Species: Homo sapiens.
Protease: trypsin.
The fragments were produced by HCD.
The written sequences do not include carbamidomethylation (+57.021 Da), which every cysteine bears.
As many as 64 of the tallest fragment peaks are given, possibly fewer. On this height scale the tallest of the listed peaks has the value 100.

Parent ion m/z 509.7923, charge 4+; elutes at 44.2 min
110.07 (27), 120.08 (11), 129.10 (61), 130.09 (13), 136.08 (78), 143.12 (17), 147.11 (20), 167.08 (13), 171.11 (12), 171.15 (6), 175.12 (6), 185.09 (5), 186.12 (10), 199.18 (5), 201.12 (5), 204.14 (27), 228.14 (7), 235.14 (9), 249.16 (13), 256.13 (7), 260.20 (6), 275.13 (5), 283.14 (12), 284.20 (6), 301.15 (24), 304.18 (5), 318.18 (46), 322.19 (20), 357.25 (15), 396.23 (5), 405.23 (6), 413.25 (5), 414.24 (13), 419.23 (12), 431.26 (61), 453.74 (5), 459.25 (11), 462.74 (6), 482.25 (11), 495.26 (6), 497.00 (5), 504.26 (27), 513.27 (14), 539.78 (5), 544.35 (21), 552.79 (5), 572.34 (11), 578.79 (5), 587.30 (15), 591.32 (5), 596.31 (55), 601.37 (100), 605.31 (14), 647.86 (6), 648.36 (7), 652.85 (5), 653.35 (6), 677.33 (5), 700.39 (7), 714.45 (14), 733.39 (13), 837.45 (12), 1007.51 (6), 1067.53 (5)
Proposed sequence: LAHHLGAHSTPSILGIINGK (prob. 99%)
PTMs: none; Elemental formula: C91H150N28O25; Calculated mass: 2035.1327 Da; Mass error: +3.6 ppm; Matched intensity: 73%; Backbone bonds with an ion: 15 of 19; Precursor neutral mass: 2035.140 Da
Matched peaks: 147.11: y1; 204.14: y2; 318.18: y3; 431.26: y4; 544.35: y5; 601.37: y6; 714.45: y7; 322.19: b3; 459.25: b4; 572.34: b5; 700.39: b7; 837.45: b8; 419.23: b8++; 462.74: b9++; 513.27: b10++; 605.31: b12++; 129.10: y1-H2O; 130.09: y1-NH3; 186.12: y2-H2O; 301.15: y3-NH3; 413.25: y4-H2O; 414.24: y4-NH3; 304.18: b3-H2O; 453.74: b9-H2O++; 1007.51: b10-H2O; 504.26: b10-H2O++; 552.79: b11-H2O++; 596.31: b12-H2O++; 652.85: b13-H2O++; 143.12: int. LG-CO; 167.08: int. PS-H2O; 171.11: int. LG; 185.09: int. PS; 201.12: int. SI; 228.14: int. IN; 275.13: int. HH; 284.20: int. ILG; 110.07: immonium H; 653.35: b13-H2O++ 13C